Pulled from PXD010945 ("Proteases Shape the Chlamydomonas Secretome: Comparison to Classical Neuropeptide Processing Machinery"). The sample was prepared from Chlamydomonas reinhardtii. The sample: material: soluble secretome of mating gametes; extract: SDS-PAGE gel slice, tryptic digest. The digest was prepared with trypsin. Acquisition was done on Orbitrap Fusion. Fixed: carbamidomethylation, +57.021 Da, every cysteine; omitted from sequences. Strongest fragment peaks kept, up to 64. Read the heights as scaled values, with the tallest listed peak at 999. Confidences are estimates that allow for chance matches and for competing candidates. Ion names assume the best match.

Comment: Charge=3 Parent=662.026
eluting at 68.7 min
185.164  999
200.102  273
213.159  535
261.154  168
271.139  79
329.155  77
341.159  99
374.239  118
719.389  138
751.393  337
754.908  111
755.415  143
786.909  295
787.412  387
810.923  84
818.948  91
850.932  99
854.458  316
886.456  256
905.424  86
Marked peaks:
261.154: y(3)
374.239: y(4)
751.393: y(15)++
786.909: y(16)++
850.932: y(17)++
886.456: y(18)++
213.159: b(2)
719.389: y(15)-CH4SO++
754.908: y(16)-CH4SO++
854.458: y(18)-CH4SO++
185.164: a(2)
200.102: AQ internal
271.139: AQA internal
755.415: y(16)-CH4SO++ iso1
787.412: y(16)++ iso1
Proposed peptide: LVAQAAAANIRPASM[+15.9949]ELGGK, 90%
Chemical formula: C84H146N26O27S; Theoretical neutral mass: 1983.0571 Da; Matched intensity: 91%; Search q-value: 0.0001; Species: Chlamydomonas reinhardtii; Observed mass: 1983.056 Da; Order taken from the database: L1-V2, A6-E16, G18-K20